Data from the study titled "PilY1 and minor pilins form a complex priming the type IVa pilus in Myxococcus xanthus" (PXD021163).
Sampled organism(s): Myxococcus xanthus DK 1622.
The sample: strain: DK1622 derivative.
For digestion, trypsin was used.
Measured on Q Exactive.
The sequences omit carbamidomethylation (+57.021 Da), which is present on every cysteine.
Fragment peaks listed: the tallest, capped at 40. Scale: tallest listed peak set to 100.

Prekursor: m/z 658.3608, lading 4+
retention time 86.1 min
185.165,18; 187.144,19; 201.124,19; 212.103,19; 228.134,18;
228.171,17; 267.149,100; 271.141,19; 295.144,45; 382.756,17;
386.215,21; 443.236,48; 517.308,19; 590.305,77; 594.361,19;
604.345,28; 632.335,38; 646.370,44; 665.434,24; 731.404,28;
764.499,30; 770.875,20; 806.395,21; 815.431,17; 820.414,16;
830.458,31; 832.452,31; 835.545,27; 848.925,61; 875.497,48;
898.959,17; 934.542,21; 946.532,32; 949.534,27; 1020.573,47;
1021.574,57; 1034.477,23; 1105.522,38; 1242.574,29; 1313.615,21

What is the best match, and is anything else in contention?
VKLPGLGVAVGVNLAHANCGLFGPNR - fairly confident

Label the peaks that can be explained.
  590.305 y5
  848.925 y16++
  443.236 y4
  1105.522 y10
  764.499 b8
  1242.574 y11
  835.545 b9
  665.434 b7
  1034.477 y9
  386.215 y3
  1313.615 y12
  770.875 y14++
  594.361 b13-NH3++
  271.141 internal GVN
  228.134 internal GLG
  228.171 b2
  382.756 b8++
  820.414 y15++